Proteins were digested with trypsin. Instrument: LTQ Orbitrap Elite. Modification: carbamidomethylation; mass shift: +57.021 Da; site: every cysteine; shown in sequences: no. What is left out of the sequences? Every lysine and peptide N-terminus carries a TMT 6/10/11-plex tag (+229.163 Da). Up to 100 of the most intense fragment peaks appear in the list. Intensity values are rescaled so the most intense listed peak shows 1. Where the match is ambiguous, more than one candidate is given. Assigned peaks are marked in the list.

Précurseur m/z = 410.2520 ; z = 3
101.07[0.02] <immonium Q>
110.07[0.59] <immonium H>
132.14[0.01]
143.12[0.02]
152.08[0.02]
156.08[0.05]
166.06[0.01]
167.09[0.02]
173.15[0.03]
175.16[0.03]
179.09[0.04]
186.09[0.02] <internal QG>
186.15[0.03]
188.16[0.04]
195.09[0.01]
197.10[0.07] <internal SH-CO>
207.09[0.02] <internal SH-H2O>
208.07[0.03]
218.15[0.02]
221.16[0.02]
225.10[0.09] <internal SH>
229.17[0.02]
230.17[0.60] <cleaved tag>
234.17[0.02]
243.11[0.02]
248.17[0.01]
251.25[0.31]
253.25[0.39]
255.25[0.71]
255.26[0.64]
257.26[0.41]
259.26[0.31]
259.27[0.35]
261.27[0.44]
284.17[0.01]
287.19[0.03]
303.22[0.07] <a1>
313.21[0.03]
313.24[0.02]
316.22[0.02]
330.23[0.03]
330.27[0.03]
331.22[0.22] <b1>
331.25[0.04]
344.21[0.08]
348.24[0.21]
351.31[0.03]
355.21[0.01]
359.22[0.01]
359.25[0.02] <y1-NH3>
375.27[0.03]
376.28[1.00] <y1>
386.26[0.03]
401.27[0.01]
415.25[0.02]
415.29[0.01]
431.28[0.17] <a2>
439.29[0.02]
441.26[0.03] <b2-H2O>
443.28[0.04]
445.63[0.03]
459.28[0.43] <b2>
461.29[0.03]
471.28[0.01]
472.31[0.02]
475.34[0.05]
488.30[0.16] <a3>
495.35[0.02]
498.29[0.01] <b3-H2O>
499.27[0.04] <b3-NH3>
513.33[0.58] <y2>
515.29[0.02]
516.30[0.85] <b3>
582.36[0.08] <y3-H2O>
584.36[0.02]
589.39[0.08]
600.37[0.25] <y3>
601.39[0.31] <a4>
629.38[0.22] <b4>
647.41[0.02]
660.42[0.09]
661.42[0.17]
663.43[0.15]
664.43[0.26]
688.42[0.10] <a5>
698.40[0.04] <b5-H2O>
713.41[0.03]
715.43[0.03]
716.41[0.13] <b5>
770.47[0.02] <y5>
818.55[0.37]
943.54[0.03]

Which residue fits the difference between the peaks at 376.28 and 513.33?
The two peaks differ by 137.05; this matches histidine (H), residue mass 137.06.

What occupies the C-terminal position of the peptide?
Lysine (K).

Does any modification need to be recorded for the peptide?
None.

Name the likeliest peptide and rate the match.
TQGLSHK
How sure: 0.99